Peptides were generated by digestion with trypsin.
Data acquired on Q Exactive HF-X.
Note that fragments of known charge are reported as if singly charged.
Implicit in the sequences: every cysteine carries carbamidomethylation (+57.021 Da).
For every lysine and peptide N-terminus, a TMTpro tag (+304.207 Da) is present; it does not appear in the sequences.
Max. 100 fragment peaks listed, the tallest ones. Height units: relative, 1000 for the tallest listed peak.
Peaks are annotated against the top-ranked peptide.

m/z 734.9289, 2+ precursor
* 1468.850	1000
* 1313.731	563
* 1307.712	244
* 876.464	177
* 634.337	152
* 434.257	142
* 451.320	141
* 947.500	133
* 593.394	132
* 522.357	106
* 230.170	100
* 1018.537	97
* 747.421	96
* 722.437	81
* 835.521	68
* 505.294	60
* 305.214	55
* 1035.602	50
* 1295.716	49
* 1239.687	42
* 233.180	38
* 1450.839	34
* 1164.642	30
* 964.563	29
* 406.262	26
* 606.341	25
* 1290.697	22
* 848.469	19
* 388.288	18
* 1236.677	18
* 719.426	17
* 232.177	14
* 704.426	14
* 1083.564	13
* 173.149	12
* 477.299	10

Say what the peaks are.
- tag ion, 305.21
- a1, 406.26
- b1, 434.26
- y1, 451.32
- a2, 477.30
- b2, 505.29
- y2, 522.36
- y3, 593.39
- a3, 606.34
- b3, 634.34
- y4-18, 704.43
- a4, 719.43
- y4, 722.44
- b4, 747.42
- y5, 835.52
- a5, 848.47
- b5, 876.46
- b6, 947.50
- y6, 964.56
- b7, 1018.54
- y7, 1035.60
- p, 1468.85

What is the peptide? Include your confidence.
EAELEAAK (prob. 99%)